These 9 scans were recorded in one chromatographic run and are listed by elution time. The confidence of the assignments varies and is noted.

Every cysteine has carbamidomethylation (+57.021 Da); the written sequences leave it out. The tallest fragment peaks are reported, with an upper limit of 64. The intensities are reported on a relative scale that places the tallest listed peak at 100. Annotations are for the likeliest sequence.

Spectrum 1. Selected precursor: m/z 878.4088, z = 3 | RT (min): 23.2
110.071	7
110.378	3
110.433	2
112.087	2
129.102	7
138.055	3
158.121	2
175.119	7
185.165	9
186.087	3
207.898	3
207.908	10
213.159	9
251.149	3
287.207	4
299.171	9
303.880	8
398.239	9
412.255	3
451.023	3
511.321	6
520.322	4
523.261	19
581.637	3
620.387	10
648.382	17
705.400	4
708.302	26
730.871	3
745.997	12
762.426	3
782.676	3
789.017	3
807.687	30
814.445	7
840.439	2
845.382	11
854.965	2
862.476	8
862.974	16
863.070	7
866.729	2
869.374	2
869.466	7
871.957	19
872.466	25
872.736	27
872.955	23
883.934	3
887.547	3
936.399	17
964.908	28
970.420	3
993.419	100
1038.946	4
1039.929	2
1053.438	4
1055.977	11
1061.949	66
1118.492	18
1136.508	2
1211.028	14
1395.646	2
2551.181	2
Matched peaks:
m/z 175.119: y1 +R
m/z 523.261: y4 +QYG
m/z 936.399: y17^2
m/z 964.908: y18^2 +G
m/z 993.419: y19^2 +G
m/z 1061.949: y20^2 +H
m/z 1118.492: y21^2 +L
m/z 1211.028: y23^2 +GQ
m/z 807.687: y23^3
m/z 845.382: y24^3 +L
m/z 213.159: b2 +VL
m/z 398.239: b4 +GQ
m/z 511.321: b5 +L
m/z 648.382: b6 +H
m/z 705.400: b7 +G
m/z 762.426: b8 +G
m/z 1055.977: b21^2
m/z 1136.508: y10-NH3
m/z 1053.438: y20-NH3^2
m/z 185.165: a2
m/z 620.387: a6
m/z 872.736: precursor-NH3^3
m/z 186.087: internal GQ
m/z 251.149: internal LH
m/z 299.171: internal LGQ
m/z 412.255: internal LGQL
m/z 110.071: imm H
m/z 112.087: imm R-NH3
Proposed sequence: VLGQLHGGPSS[Formyl]CSATGTNRSDQYGR
Conf.: 0.10
Other contenders: VLGQLHGGPS[Formyl]SCSATGTNRSDQYGR (0.10); VLGQLHGGPSSCS[Formyl]ATGTNRSDQYGR (0.10); VLGQLHGGPSSCSAT[Formyl]GTNRSDQYGR (0.05); anything else (0.65)
The peaks do not settle the modification site.

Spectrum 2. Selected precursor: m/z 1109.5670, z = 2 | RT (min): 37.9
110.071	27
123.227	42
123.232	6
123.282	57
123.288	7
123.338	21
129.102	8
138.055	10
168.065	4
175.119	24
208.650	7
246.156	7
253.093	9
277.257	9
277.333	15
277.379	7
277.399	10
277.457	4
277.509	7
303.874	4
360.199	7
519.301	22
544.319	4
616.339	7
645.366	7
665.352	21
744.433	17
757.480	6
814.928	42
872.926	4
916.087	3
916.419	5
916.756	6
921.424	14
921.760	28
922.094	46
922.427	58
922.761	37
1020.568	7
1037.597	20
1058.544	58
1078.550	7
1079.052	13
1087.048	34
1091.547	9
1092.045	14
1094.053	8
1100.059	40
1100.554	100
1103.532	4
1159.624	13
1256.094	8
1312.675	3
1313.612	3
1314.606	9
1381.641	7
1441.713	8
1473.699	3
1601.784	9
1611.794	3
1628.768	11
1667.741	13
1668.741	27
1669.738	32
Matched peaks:
m/z 175.119: y1 +R
m/z 246.156: y2 +A
m/z 360.199: y3 +N
m/z 544.319: y5 +AI
m/z 645.366: y6 +T
m/z 744.433: y7 +V
m/z 1037.597: y9 +HR
m/z 665.352: y11^2 +YE
m/z 814.928: y14^2 +GLE
m/z 1473.699: b13
m/z 872.926: b16^2 +VTA
m/z 1020.568: y9-NH3
m/z 1312.675: y11-NH3
m/z 1441.713: y12-NH3
m/z 1100.059: precursor-H2O^2
m/z 1100.554: precursor-NH3^2
m/z 110.071: imm H
Proposed sequence: STGLTEGLEYEHRVTAINAR at M+1
Conf.: 0.99
Other contenders: none close
Backbone bonds with an ion: 10 of 19
Source protein: Titin (TTN, Q8WZ42)
Position in protein: 30920-30939
Stretches of unproven order: S1-E6, G7-E9, Y10-E11, H12-R13

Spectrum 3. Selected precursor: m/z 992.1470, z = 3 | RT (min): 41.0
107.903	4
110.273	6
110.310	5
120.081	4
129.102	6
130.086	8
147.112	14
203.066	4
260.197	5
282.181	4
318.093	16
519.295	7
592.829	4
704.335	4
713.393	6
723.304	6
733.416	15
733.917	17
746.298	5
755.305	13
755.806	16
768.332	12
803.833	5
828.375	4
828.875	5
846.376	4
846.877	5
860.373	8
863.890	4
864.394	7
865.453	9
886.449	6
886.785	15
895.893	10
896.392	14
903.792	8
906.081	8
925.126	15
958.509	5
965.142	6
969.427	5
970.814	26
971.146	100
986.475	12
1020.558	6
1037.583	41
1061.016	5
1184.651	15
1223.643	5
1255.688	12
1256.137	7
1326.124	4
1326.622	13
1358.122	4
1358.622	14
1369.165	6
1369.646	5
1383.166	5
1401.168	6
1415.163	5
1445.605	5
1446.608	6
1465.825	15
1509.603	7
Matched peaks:
m/z 147.112: y1 +K
m/z 260.197: y2 +I
m/z 713.393: y8
m/z 1037.583: y11 +PAR
m/z 519.295: y11^2
m/z 1184.651: y12 +F
m/z 592.829: y12^2
m/z 1255.688: y13 +A
m/z 1465.825: y15 +PL
m/z 733.416: y15^2
m/z 958.509: y19^2
m/z 886.449: y25^3
m/z 203.066: b2 +SD
m/z 318.093: b3 +D
m/z 1509.603: b13
m/z 755.305: b13^2
m/z 803.833: b14^2 +P
m/z 860.373: b15^2 +L
m/z 895.893: b16^2 +A
m/z 969.427: b17^2 +F
m/z 1358.122: b26^2
m/z 129.102: y1-H2O
m/z 130.086: y1-NH3
m/z 1020.558: y11-NH3
m/z 1445.605: b13-CH4SO
m/z 746.298: b13-H2O^2
m/z 970.814: precursor-CH4SO^3
m/z 986.475: precursor-NH3^3
m/z 282.181: internal PLA
m/z 120.081: imm F
m/z 733.917: y15^2+i
m/z 755.806: b13^2+i
m/z 886.785: y25^3+i
m/z 896.392: b16^2+i
m/z 1446.608: b13-CH4SO+i
Proposed sequence: SDDFGSFM[Oxidation]RPHSEPLAFPARPGGAGNIK
Conf.: 0.90
Other contenders: none close
Backbone bonds with an ion: 11 of 27
Source protein: Heat shock protein beta-7 (HSPB7, Q9UBY9)
Position in protein: 49-76
Termini: one end was not made by the enzyme
Stretches of unproven order: S1-D2, F4-R9, P10-E13, P18-R20, P21-N26

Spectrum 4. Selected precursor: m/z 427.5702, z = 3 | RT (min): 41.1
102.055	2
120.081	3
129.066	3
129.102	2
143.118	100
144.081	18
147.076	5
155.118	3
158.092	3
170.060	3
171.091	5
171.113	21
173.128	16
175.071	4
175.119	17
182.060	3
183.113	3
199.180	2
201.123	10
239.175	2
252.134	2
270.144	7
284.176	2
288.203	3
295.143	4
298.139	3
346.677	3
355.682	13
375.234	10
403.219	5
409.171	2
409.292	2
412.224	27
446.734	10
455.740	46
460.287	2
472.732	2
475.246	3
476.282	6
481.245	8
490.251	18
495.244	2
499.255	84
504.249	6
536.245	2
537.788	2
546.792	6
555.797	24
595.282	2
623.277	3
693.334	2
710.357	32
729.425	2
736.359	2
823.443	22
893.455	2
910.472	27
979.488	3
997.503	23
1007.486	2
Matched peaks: -
Proposed sequence: no confident match

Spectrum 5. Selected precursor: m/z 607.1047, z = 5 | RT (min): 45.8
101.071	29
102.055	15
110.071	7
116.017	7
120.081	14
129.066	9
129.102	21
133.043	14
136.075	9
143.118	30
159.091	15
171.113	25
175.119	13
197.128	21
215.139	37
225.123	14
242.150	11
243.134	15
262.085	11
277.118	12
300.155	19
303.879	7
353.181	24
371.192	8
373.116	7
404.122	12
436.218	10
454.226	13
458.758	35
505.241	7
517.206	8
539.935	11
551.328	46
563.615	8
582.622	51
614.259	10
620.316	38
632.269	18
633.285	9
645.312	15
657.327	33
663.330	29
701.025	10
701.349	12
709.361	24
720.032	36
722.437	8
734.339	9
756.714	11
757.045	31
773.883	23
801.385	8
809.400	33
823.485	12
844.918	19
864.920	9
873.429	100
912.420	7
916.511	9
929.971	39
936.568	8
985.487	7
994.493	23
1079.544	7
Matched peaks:
m/z 175.119: y1 +R
m/z 916.511: y7
m/z 458.758: y7^2
m/z 645.312: y10^2 +EED
m/z 709.361: y11^2 +K
m/z 773.883: y12^2 +E
m/z 809.400: y13^2 +A
m/z 539.935: y13^3
m/z 844.918: y14^2 +A
m/z 563.615: y14^3
m/z 582.622: y15^3 +G
m/z 929.971: y16^2 +L
m/z 620.316: y16^3
m/z 994.493: y17^2 +E
m/z 663.330: y17^3
m/z 701.025: y18^3 +L
m/z 1079.544: y19^2 +G
m/z 720.032: y19^3
m/z 243.134: b2 +EL
m/z 371.192: b3 +Q
m/z 632.269: b5 +TC
m/z 864.920: y15-NH3^2
m/z 985.487: y17-H2O^2
m/z 225.123: b2-H2O
m/z 353.181: b3-H2O
m/z 454.226: b4-H2O
m/z 614.259: b5-H2O
m/z 912.420: b8-H2O
m/z 102.055: a1
m/z 215.139: a2
m/z 129.066: internal GA
m/z 143.118: internal GL-CO
m/z 171.113: internal GL
m/z 242.150: internal LQ
m/z 262.085: internal TC
m/z 300.155: internal GLE
m/z 517.206: internal DYHT
m/z 101.071: imm Q
m/z 110.071: imm H
m/z 133.043: imm C(cam)
m/z 136.075: imm Y
Proposed sequence: ELQTCLQGLELGAAEKEEDYHTALRR at M+1
Conf.: 0.99
Other contenders: none close
Backbone bonds with an ion: 15 of 25
Source protein: FYVE and coiled-coil domain-containing protein 1 (FYCO1, Q9BQS8)
Position in protein: 314-339
Stretches of unproven order: E1-L2, T4-C5, L6-Q7, E17-D19, Y20-R25

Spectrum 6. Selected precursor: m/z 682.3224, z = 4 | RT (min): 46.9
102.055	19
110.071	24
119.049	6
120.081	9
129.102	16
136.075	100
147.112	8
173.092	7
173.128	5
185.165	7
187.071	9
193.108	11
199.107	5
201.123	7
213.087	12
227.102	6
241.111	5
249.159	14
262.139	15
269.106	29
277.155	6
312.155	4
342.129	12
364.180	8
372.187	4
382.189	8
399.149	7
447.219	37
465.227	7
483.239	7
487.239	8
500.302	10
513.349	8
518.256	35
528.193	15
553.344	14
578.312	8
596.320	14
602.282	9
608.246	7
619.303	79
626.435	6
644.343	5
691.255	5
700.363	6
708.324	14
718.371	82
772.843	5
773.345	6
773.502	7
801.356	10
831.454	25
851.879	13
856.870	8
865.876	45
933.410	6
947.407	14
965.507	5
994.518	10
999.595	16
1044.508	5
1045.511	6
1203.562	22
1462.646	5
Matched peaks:
m/z 147.112: y1 +K
m/z 262.139: y2 +D
m/z 447.219: y4 +GQ
m/z 518.256: y5 +A
m/z 619.303: y6 +T
m/z 718.371: y7 +V
m/z 831.454: y8 +I
m/z 994.518: y9 +Y
m/z 269.106: b2 +HM
m/z 382.189: b3 +L
m/z 483.239: b4 +T
m/z 596.320: b5 +I
m/z 1203.562: b10
m/z 602.282: b10^2
m/z 708.324: b12^2 +PD
m/z 772.843: b13^2 +E
m/z 801.356: b14^2 +G
m/z 865.876: b15^2 +E
m/z 947.407: b16^2 +Y
m/z 129.102: y1-H2O
m/z 372.187: y3-H2O
m/z 700.363: y7-H2O
m/z 364.180: b3-H2O
m/z 465.227: b4-H2O
m/z 578.312: b5-H2O
m/z 856.870: b15-H2O^2
m/z 241.111: a2
m/z 173.092: internal TA
m/z 173.128: internal VT-CO
m/z 187.071: internal EG
m/z 201.123: internal VT
m/z 213.087: internal PD
m/z 249.159: internal YI-CO
m/z 277.155: internal YI
m/z 342.129: internal PDE
m/z 399.149: internal PDEG
m/z 528.193: internal PDEGE
m/z 691.255: internal PDEGEY
m/z 102.055: imm E
m/z 110.071: imm H
m/z 120.081: imm F
m/z 136.075: imm Y
m/z 773.345: b13^2+i
Proposed sequence: HMLTIKDCGFPDEGEYIVTAGQDK at M+2
Conf.: 0.99
Other contenders: none close
Backbone bonds with an ion: 16 of 23
Source protein: Titin (TTN, Q8WZ42)
Position in protein: 13715-13738
Stretches of unproven order: H1-M2, K6-F10, P11-D12, G21-Q22

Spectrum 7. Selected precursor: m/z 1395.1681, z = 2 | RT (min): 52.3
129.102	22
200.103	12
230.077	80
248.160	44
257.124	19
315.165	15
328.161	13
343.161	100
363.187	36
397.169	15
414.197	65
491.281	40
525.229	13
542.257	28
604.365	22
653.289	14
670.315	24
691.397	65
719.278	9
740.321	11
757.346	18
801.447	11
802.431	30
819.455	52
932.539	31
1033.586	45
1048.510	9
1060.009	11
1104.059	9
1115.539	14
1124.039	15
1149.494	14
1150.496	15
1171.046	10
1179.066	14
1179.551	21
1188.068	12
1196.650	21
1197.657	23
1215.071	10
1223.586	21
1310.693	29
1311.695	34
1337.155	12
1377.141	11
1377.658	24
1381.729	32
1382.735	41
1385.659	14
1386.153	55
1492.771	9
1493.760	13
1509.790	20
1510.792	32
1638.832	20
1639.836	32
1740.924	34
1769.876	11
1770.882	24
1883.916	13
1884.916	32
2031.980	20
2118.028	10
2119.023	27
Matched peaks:
m/z 248.160: y2 +TK
m/z 363.187: y3 +D
m/z 491.281: y4 +K
m/z 604.365: y5 +L
m/z 691.397: y6 +S
m/z 819.455: y7 +Q
m/z 932.539: y8 +I
m/z 1033.586: y9 +T
m/z 1196.650: y10 +Y
m/z 1310.693: y11 +N
m/z 1381.729: y12 +A
m/z 1509.790: y13 +Q
m/z 1638.832: y14 +E
m/z 1769.876: y15 +M
m/z 1883.916: y16 +N
m/z 2118.028: y18 +SF
m/z 230.077: b2 +DN
m/z 343.161: b3 +L
m/z 414.197: b4 +A
m/z 542.257: b5 +Q
m/z 670.315: b6 +Q
m/z 757.346: b7 +S
m/z 1149.494: b10 +FNM
m/z 129.102: y1-H2O
m/z 801.447: y7-H2O
m/z 802.431: y7-NH3
m/z 1492.771: y13-NH3
m/z 397.169: b4-NH3
m/z 525.229: b5-NH3
m/z 653.289: b6-NH3
m/z 740.321: b7-NH3
m/z 315.165: a3
m/z 1385.659: precursor-NH3^2
m/z 200.103: internal AQ
m/z 257.124: internal QQ
m/z 328.161: internal AQQ
m/z 1150.496: b10+i
m/z 1197.657: y10+i
m/z 1311.695: y11+i
m/z 1382.735: y12+i
m/z 1386.153: precursor-NH3^2+i
m/z 1510.792: y13+i
m/z 1639.836: y14+i
m/z 1770.882: y15+i
m/z 1884.916: y16+i
m/z 2119.023: y18+i
Proposed sequence: DNLAQQSFNMEQANYTIQSLKDTK at M+2
Conf.: 0.75
Other contenders: DNLAQQSFN[Deamidated]MEQANYTIQSLKDTK at M+1 (0.20)
A deamidated peptide is hard to tell from a heavier isotope of the unmodified one.
Source protein: Charged multivesicular body protein 5 (CHMP5, Q9NZZ3)
Position in protein: 80-103

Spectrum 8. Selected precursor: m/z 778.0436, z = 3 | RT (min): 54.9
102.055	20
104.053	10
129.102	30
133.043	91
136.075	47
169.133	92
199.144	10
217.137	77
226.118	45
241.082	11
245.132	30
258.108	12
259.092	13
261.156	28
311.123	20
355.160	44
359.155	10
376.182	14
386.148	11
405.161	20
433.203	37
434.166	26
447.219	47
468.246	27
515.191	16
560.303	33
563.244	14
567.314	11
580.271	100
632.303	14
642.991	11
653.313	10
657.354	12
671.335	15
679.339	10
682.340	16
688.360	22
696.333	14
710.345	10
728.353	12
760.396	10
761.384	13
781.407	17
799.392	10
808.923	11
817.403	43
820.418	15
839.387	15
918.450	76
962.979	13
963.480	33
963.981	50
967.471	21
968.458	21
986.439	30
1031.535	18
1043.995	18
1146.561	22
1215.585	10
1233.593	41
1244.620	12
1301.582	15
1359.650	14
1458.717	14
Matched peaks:
m/z 261.156: y3 +GGK
m/z 447.219: y5 +GE
m/z 560.303: y6 +L
m/z 688.360: y7 +Q
m/z 817.403: y8 +E
m/z 918.450: y9 +T
m/z 1031.535: y10 +L
m/z 1146.561: y11 +D
m/z 1233.593: y12 +S
m/z 728.353: b6
m/z 986.439: b8 +EE
m/z 1301.582: b11 +ISD
m/z 129.102: y1-H2O
m/z 671.335: y7-NH3
m/z 799.392: y8-H2O
m/z 1215.585: y12-H2O
m/z 355.160: b3-H2O
m/z 710.345: b6-H2O
m/z 839.387: b7-H2O
m/z 102.055: a1
m/z 359.155: internal TEQ
Proposed sequence: EN[Deamidated]KNLQEEISDLTEQLGEGGK
Conf.: 0.75
Other contenders: ENKNLQ[Deamidated]EEISDLTEQLGEGGK (0.10); ENKN[Deamidated]LQEEISDLTEQLGEGGK (0.10)
The peaks do not settle the modification site.
Source protein: Myosin-6 (MYH6, P13533)
Position in protein: 1503-1523

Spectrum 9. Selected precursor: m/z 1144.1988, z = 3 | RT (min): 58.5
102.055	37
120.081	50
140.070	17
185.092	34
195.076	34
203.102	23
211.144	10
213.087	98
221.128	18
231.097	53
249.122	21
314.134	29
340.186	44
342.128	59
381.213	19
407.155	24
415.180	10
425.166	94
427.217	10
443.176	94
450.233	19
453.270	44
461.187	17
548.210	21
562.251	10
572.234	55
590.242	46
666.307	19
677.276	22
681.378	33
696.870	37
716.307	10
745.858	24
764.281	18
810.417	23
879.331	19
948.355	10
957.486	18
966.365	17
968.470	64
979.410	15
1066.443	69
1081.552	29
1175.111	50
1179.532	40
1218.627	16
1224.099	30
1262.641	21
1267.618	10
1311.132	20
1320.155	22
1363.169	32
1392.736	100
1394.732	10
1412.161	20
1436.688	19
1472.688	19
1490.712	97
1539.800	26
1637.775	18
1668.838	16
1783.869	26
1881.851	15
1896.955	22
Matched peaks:
m/z 381.213: y3 +FSK
m/z 548.210: y4 +S[Phospho]
m/z 764.281: y6 +TD
m/z 979.410: y8 +SK
m/z 1066.443: y9 +S
m/z 1179.532: y10 +I
m/z 1490.712: y13 +PTL
m/z 745.858: y13^2
m/z 1637.775: y14 +F
m/z 1881.851: y16 +DE
m/z 1224.099: y21^2
m/z 1267.618: y22^2 +S
m/z 1311.132: y23^2 +S
m/z 1412.161: y25^2 +SD
m/z 231.097: b2 +ET
m/z 461.187: b4 +ET
m/z 450.233: y4-H3PO4
m/z 666.307: y6-H3PO4
m/z 968.470: y9-H3PO4
m/z 1081.552: y10-H3PO4
m/z 1392.736: y13-H3PO4
m/z 1472.688: y13-H2O
m/z 696.870: y13-H3PO4^2
m/z 1539.800: y14-H3PO4
m/z 1668.838: y15-H3PO4
m/z 1783.869: y16-H3PO4
m/z 1896.955: y17-H3PO4
m/z 1175.111: y21-H3PO4^2
m/z 1218.627: y22-H3PO4^2
m/z 1363.169: y25-H3PO4^2
m/z 213.087: b2-H2O
m/z 342.128: b3-H2O
m/z 443.176: b4-H2O
m/z 590.242: b5-H2O
m/z 677.276: b6-H2O
m/z 879.331: b8-H2O
m/z 966.365: b9-H2O
m/z 102.055: a1
m/z 203.102: a2
m/z 185.092: internal SP
m/z 211.144: internal PI
m/z 221.128: internal TF-CO
m/z 249.122: internal TF
m/z 340.186: internal PIE
m/z 427.217: internal SPIE
m/z 453.270: internal PIEI
m/z 681.378: internal PIEIID
m/z 120.081: imm F
Proposed sequence: ETETFSDSSPIEIIDEFPTLISSKTDS[Phospho]FSK
Conf.: 0.99
Other contenders: none close
Backbone bonds with an ion: 15 of 29
Source protein: Reticulon-4 (RTN4, Q9NQC3)
Position in protein: 855-884
Stretches of unproven order: E1-T2, E3-T4, S6-D7, P10-I14, D15-E16, P18-L20, S23-K24, T25-D26, F28-K30

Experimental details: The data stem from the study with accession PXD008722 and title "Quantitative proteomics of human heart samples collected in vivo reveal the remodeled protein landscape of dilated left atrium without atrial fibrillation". Sample: Homo sapiens. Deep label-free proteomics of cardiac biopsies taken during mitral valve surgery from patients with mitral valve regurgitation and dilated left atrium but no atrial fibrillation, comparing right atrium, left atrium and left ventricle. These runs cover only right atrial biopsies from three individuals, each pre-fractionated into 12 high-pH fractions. Experimental condition: material: right atrium biopsy; clinical group: mitral valve regurgitation; fraction: 11. The protease here was trypsin. Instrument and fragmentation method: Q Exactive, HCD.